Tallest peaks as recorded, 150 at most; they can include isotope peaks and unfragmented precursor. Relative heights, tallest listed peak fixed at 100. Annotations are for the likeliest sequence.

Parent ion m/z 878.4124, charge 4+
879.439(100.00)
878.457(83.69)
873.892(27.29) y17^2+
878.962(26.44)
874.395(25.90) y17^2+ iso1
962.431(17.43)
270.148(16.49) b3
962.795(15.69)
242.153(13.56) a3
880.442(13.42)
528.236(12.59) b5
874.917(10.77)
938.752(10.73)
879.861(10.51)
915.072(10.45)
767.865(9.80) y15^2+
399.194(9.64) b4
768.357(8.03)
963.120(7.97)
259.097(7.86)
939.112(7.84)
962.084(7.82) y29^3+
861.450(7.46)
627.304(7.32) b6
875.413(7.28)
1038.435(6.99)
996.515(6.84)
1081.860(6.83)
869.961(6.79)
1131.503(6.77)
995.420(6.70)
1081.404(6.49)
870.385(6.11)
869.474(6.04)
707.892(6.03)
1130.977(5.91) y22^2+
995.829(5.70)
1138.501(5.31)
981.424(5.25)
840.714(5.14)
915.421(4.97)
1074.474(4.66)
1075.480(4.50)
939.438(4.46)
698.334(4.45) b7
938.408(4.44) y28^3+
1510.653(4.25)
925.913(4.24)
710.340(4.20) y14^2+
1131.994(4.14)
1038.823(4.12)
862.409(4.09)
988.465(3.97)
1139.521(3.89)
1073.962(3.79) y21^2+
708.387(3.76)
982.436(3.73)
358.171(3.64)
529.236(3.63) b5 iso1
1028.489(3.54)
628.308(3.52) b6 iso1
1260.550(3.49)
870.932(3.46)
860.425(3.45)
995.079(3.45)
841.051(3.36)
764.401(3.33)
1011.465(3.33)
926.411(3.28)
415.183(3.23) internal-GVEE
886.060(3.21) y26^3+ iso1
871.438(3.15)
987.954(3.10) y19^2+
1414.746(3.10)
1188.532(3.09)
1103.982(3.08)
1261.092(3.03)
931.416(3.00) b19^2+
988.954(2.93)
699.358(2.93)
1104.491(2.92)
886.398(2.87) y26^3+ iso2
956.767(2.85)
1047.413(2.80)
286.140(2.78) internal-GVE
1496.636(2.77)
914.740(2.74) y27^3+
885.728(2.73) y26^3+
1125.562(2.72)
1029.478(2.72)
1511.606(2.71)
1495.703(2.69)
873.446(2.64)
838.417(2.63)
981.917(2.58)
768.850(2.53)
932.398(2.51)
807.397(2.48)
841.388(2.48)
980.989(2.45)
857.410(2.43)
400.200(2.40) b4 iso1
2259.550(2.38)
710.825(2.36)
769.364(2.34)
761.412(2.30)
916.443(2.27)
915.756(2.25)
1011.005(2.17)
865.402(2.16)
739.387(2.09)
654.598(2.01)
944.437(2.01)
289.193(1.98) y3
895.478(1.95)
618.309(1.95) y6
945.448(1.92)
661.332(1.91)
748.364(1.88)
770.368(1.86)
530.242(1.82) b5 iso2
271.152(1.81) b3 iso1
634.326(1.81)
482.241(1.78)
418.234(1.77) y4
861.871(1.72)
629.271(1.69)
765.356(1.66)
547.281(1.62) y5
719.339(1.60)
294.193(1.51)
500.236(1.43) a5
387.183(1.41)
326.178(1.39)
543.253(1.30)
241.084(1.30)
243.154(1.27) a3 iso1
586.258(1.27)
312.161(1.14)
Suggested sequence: (ac)-AGVEEVAASGSHLNGDLDPDDREEGAASTAEEAAK, probability 99%
Modified residues: acetylation on the N-terminus
Chemical formula: C142H224N42O62
Error: +15.3 ppm
Cleavages seen: 18 of 34
Source protein: Methionine aminopeptidase 2 (METAP2, P50579)
Organism: Homo sapiens
Neutral mass: 3509.620 Da

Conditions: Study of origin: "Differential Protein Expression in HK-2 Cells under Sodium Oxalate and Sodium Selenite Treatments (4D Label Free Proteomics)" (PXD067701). The sample analysed here came from Homo sapiens. Sample conditions: strain: HK-2; material: cells. The proteins were cleaved with trypsin. Instrument = Q Exactive; fragmentation = HCD.